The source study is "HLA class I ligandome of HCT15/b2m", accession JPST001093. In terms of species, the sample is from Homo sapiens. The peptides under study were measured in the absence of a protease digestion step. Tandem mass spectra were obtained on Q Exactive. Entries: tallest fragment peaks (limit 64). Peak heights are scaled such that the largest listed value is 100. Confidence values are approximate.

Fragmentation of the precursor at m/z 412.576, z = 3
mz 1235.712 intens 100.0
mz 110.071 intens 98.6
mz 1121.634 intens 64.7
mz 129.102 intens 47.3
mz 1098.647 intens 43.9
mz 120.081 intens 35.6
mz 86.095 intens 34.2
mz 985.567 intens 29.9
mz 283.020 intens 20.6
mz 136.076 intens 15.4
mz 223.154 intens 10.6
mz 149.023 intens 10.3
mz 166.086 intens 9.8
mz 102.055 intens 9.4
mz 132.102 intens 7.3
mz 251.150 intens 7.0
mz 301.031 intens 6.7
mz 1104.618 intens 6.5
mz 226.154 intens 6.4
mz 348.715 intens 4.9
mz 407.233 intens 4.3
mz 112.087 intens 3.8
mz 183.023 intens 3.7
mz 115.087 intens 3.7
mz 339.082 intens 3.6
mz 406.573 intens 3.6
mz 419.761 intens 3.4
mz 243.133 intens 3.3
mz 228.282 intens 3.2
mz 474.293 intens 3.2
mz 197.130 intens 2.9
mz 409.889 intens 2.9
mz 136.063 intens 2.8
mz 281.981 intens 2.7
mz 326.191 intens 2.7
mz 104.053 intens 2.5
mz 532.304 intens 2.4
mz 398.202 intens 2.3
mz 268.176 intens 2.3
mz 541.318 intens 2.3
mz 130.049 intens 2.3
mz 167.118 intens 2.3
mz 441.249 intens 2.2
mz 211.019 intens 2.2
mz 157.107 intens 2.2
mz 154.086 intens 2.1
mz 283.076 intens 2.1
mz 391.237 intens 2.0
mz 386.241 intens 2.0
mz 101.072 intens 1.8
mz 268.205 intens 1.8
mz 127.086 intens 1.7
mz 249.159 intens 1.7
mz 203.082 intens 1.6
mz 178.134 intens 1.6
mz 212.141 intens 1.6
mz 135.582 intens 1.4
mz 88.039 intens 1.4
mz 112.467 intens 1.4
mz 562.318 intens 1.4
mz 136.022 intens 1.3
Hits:
  HLKRFRHEL [99%]
Modified residues: none
Chemical formula: C56H90N20O12
Matched intensity: 60%
Bonds covered: 5 of 8
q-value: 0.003
From protein: Ubiquitin carboxyl-terminal hydrolase 33 (USP33, Q8TEY7)
Protein's organism: Homo sapiens
Explained peaks:
132.102 → y1
398.202 → y3
985.567 → y7
1098.647 → y8
251.150 → b2
268.176 → b4++
419.761 → b6++
1104.618 → b8
243.133 → y2-H2O
541.318 → y8-NH3++
223.154 → a2
406.573 → prec-H2O+++
1235.712 → prec
86.095 → Imm-L/I
102.055 → Imm-E
110.071 → Imm-H
112.087 → Imm-R-NH3
120.081 → Imm-F